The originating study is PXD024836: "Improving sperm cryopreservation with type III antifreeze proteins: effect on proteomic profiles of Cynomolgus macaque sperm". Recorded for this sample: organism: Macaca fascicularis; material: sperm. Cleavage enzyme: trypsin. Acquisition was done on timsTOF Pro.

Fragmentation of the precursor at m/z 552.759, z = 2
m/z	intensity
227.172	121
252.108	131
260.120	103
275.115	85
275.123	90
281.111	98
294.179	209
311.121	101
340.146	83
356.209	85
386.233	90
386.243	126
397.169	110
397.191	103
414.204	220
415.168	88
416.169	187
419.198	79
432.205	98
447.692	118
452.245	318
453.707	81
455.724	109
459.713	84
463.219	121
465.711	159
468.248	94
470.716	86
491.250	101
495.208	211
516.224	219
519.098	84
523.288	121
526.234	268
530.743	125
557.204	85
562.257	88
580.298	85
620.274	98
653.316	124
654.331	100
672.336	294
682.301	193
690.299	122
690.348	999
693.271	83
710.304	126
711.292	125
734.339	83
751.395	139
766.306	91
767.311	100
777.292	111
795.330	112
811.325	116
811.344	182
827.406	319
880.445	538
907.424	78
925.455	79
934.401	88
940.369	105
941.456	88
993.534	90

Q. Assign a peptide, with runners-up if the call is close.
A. YNHHTGTFK (0.99)

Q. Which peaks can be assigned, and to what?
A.
- y6, 690.348
- y7, 827.406
- y4, 452.245
- y6-H2O, 672.336
- y7^2, 414.204
- y2, 294.179
- a6, 682.301
- b7, 811.344
- b6, 710.304
- b7-H2O^2, 397.169
- internal TGT, 260.120
- b3, 415.168
- y8, 941.456
- b6-NH3, 693.271

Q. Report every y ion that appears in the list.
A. y2, y4, y6, y7 and y8.

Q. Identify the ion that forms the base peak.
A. The peak at m/z 690.348 is assigned to y6, which represents the last 6 residues (HTGTFK), charge 1+.

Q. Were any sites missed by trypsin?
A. Missed sites: 0.